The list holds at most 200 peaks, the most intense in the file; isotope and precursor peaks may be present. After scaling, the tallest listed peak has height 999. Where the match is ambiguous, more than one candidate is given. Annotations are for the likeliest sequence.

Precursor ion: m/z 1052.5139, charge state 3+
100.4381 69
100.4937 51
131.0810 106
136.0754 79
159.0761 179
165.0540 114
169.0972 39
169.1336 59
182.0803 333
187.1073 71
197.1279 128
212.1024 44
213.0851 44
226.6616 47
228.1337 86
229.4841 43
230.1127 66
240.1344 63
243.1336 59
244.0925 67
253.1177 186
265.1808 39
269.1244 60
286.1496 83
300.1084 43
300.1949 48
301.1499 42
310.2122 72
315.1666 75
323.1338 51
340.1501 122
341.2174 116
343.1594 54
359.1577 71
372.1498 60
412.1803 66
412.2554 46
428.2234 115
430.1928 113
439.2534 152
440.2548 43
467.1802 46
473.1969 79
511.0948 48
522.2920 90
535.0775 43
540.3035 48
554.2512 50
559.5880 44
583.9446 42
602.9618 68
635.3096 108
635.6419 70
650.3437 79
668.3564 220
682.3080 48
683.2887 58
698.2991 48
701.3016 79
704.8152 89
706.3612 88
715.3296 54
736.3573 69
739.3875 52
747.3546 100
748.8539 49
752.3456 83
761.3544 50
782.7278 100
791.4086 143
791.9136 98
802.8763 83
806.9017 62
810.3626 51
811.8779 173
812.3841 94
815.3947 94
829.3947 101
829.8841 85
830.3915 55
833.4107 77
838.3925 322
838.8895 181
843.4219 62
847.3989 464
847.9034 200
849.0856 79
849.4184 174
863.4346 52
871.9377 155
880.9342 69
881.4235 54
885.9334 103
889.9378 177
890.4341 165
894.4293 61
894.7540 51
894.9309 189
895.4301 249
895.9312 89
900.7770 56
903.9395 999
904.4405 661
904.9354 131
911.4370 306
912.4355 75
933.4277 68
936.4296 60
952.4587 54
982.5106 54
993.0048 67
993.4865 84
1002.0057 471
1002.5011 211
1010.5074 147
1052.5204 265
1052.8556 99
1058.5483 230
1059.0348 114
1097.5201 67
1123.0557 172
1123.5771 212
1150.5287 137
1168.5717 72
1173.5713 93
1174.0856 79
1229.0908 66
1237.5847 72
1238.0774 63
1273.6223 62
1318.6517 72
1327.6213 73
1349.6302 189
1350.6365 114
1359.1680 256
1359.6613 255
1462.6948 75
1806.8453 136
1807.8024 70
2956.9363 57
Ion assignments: int SA-CO (131.0810) | Imm-Y (136.0754) | int SA (159.0761) | int VS-H2O (169.0972) | int PV-CO (169.1336) | y1+ (182.0803) | int VS (187.1073) | int PV (197.1279) | int TQ-H2O (212.1024) | int TQ (230.1127) | int IE (243.1336) | int AGD (244.0925) | y2+ (253.1177) | b2-NH3+ (269.1244) | b2+ (286.1496) | int TQA (301.1499) | int LPV (310.2122) | int GGSL (315.1666) | y3+ (340.1501) | int AGDV (343.1594) | int ETQ (359.1577) | int QAGD (372.1498) | b4+ (428.2234) | int ETQA (430.1928) | int PVIE (439.2534) | int PVIE isotope (440.2548) | int PVIET (540.3035) | y5+ (554.2512) | int PVIETQ (668.3564) | y7+ (682.3080) | b14++ (704.8152) | b15-H2O++ (752.3456) | b15++ (761.3544) | b16-H2O++ (802.8763) | y8+ (810.3626) | b16++ (811.8779) | b16++ isotope (812.3841) | b17-H2O++ (838.3925) | b17-H2O++ isotope (838.8895) | b17++ (847.3989) | b17++ isotope (847.9034) | b18-H2O++ (894.9309) | b18-NH3++ (895.4301) | b18-NH3++ isotope (895.9312) | b18++ (903.9395) | b18++ isotope (904.4405) | b18++ 2nd isotope (904.9354) | b19++ (952.4587) | b20-H2O++ (993.0048) | b20-NH3++ (993.4865) | b20++ (1002.0057) | b20++ isotope (1002.5011) | b21++ (1058.5483) | b22++ (1123.0557) | b10+ (1150.5287) | b23++ (1173.5713) | b24-NH3++ (1229.0908) | y13+ (1349.6302) | y13+ isotope (1350.6365) | b27++ (1359.1680) | b27++ isotope (1359.6613) | b18+ (1806.8453)
Rank 1: ERAAKM[Oxidation]NDAFGGGSLTALPVIETQAGDVSAY
Est. probability: 99%
Mods: oxidation on M6 | Formula: C135H215N37O48S | Mass error: -1.3 ppm | Cleavages seen: 19 of 30 | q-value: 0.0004 | Protein: ATP synthase F(1) complex subunit alpha, mitochondrial (ATP5F1A, P25705) | Location: 350-380 | Residues the ladder does not order: E1-R2, K5-F10, G11-S14, A25-G26

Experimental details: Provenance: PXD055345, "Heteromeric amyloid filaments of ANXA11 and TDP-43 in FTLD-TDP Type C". Species of origin: Homo sapiens. Sarkosyl-insoluble filaments, HFIP disassembly, urea, reduction/alkylation, chymotrypsin digestion, STAGE-tip fractionation (5-60% MeCN), nanoLC C18, Q Exactive Plus, DDA top15. The sample: material: prefrontal cortex, sarkosyl-insoluble filament extract; clinical group: FTLD-TDP type C; extract: sarkosyl-insoluble, chymotrypsin digest; fraction: 5. Protease used: chymotrypsin. Note that the data were acquired on Q Exactive Plus with HCD fragmentation.